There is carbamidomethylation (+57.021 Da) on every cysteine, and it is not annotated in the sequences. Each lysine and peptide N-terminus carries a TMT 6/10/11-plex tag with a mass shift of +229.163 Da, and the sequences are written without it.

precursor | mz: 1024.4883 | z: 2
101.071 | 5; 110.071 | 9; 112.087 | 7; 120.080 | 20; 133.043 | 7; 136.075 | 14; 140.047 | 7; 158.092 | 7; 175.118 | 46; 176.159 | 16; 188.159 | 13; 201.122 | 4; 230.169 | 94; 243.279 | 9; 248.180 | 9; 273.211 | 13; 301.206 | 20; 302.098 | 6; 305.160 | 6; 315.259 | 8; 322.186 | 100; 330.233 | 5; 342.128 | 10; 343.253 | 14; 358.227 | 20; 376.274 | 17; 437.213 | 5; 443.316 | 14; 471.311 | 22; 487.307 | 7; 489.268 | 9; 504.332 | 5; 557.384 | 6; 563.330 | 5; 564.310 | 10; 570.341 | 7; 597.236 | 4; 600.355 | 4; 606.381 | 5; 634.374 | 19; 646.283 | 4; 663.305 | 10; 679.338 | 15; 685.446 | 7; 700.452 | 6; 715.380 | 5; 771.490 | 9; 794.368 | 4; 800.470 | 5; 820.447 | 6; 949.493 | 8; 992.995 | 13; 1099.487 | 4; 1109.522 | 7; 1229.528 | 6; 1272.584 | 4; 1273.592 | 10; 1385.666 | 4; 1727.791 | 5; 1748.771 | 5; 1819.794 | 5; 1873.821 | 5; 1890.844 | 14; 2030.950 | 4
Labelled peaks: 175.118 y1 +R | 322.186 y2 +F | 437.213 y3 +D | 663.305 y5 +PE | 1099.487 y8 +CYL | 301.206 b1 +A | 358.227 b2 +G | 471.311 b3 +L | 634.374 b4 +Y | 820.447 b5 +W | 949.493 b6 +E | 1109.522 b7 +C | 1272.584 b8 +Y | 1385.666 b9 +L | 158.092 y1-NH3 | 305.160 y2-NH3 | 646.283 y5-NH3 | 273.211 a1 | 330.233 a2 | 443.316 a3 | 606.381 a4 | 342.128 internal PED | 112.087 imm R-NH3 | 120.080 imm F | 133.043 imm C(cam) | 136.075 imm Y | 230.169 whole tag
Call: AGLYWECYLPEDFR [confident]
Modified residues: only the fixed ones
Chemical formula: C93[13C]4H135N20[15N]O26S
Calculated mass: 2046.9712 Da
Backbone bonds with an ion: 12 of 13
Taxon: Nematostella vectensis

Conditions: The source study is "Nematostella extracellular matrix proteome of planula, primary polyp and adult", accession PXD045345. The material is from Nematostella vectensis. Sample details: material: decellularized mesoglea (extracellular matrix). Digest: trypsin. Data were collected on Q Exactive.